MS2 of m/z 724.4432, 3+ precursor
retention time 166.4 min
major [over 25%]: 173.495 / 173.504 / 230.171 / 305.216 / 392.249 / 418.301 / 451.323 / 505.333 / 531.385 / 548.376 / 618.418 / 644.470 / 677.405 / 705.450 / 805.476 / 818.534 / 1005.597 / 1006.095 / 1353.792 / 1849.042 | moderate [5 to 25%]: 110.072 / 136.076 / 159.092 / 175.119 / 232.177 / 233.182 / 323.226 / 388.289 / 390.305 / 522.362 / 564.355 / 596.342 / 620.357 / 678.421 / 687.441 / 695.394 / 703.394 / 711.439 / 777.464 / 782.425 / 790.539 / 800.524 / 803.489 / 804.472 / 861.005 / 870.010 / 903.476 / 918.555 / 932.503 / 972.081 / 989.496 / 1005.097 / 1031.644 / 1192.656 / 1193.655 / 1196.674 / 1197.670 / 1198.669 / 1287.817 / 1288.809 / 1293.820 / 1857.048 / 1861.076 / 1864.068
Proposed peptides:
#1 [+304.2071]-SLLSLPEK[+304.2071]EDK[+304.2071]: near certain
PTMs: a TMTpro tag on the N-terminus, a TMTpro tag on K8 and a TMTpro tag on K11
Matched intensity: 37%
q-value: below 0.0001
From protein: Cell division cycle and apoptosis regulator protein 1 (Ccar1, Q8CH18)
Residues: 786-796
Organism: Mus musculus
Measured neutral mass: 2170.308 Da
Order not shown by the fragments: P6-E7
Fragment matches: cleaved tag 305.216, b1 392.249, y1 451.323, b2 505.333, y4(2+) 564.355, b3 618.418, y5-17(2+) 620.357, y6(2+) 677.405, b4-18 687.441, y3 695.394, b4 705.450, y8(2+) 777.464, a5 790.539, b5-18 800.524, b9(2+) 803.489, b5 818.534, b10(2+) 861.005, internal-PEK[+304.2071]ED 903.476, y6 1353.792

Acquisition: This sample is of Mus musculus origin. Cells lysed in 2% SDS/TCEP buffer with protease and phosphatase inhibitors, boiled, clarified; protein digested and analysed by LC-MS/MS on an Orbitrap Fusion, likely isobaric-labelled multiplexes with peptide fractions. Protein digestion was performed with trypsin. Instrument and fragmentation method: Orbitrap Fusion, HCD.